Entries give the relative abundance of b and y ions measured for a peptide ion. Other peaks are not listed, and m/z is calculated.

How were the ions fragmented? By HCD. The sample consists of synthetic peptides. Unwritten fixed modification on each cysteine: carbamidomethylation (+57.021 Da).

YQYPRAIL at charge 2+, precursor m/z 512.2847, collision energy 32
132.102 5 y1
292.129 37 b2
390.195 1 b6²⁺
455.193 3 b3
472.324 3 y4
569.377 55 y5
708.346 2 b5
732.440 100 y6
779.383 5 b6
860.499 13 y7
892.468 3 b7

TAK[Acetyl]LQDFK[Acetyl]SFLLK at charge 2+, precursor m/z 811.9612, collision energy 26
147.113 25 y1
260.197 36 y2
343.198 21 b3
373.281 17 y3
456.282 51 b4
508.774 6 b8²⁺
520.349 7 y4
584.340 21 b5
607.381 20 y5
682.366 5 b11²⁺
699.367 27 b6
777.487 9 y6
924.555 45 y7
1039.582 49 y8
1167.641 100 y9
1250.642 16 b10
1280.725 83 y10
1363.726 22 b11
1476.810 5 b12

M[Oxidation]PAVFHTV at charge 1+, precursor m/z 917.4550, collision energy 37
219.134 10 y2
245.095 87 b2
316.133 100 b3
356.193 44 y3
415.201 27 b4
503.261 17 y4
562.269 13 b5

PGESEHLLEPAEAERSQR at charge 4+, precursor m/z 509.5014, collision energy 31
155.081 5 b2
175.119 5 y1
273.659 3 y4²⁺
284.124 5 b3
319.132 49 b6²⁺
348.512 9 y9³⁺
371.156 1 b4
373.699 13 y6²⁺
375.674 30 b7²⁺
390.210 2 y3
432.217 9 b8²⁺
438.220 2 y7²⁺
466.916 1 y12³⁺
473.739 5 y8²⁺
496.738 18 b9²⁺
500.199 10 b5
512.602 14 y13³⁺
522.265 100 y9²⁺
545.264 1 b10²⁺
546.311 2 y4
555.617 1 y14³⁺
578.276 4 b16³⁺
580.783 1 b11²⁺
584.627 9 y15³⁺
586.786 47 y10²⁺
627.641 9 y16³⁺
637.258 32 b6
643.328 92 y11²⁺
645.304 1 b12²⁺
646.649 72 y17³⁺
699.870 28 y12²⁺
750.342 4 b7
768.400 4 y13²⁺
992.468 1 b9

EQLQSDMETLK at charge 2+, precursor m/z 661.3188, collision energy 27
147.113 7 y1
258.108 35 b2
260.197 5 y2
361.245 12 y3
371.193 8 b3
476.226 6 y8²⁺
490.287 8 y4
499.251 2 b4
532.768 11 y9²⁺
621.328 14 y5
736.355 20 y6
823.387 100 y7
951.445 57 y8
1064.529 58 y9

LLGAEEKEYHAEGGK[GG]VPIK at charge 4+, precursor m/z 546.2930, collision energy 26
147.113 2 y1
227.175 6 b2
357.250 3 y3
506.793 1 y9²⁺
566.965 2 y14³⁺
575.322 1 y10²⁺
609.979 2 y15³⁺
633.658 4 y16³⁺
641.658 1 b17³⁺
652.666 100 y17³⁺
656.854 3 y11²⁺
690.360 44 y18³⁺
721.375 1 y12²⁺
785.423 1 y13²⁺
812.499 3 y7
849.944 1 y14²⁺
914.465 1 y15²⁺
941.541 2 y8
1012.579 1 y9

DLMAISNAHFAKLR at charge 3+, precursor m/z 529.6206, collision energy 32
175.119 22 y1
229.118 65 b2
288.203 8 y2
360.159 16 b3
386.235 6 y6²⁺
416.298 6 y3
421.753 4 y7²⁺
431.196 8 b4
478.775 12 y8²⁺
487.335 12 y4
522.291 69 y9²⁺
578.833 65 y10²⁺
614.352 100 y11²⁺
634.404 18 y5
679.872 88 y12²⁺
771.462 20 y6
842.500 10 y7
956.542 6 y8
1043.574 12 y9
1156.659 2 y10

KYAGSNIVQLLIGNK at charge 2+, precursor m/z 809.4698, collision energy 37
147.113 29 y1
261.156 37 y2
292.166 18 b2
318.177 100 y3
363.203 16 b3
367.695 4 b7²⁺
417.229 6 b8²⁺
420.224 8 b4
431.261 73 y4
481.259 8 b9²⁺
507.256 6 b5
537.801 6 b10²⁺
544.345 39 y5
621.299 14 b6
657.429 26 y6
734.383 37 b7
785.488 22 y7
833.452 27 b8
884.556 24 y8
961.510 37 b9
997.640 6 y9
1074.594 29 b10
1111.683 6 y10
1187.678 16 b11
1198.715 4 y11
1255.737 10 y12
1300.762 4 b12
1326.774 16 y13
1489.837 6 y14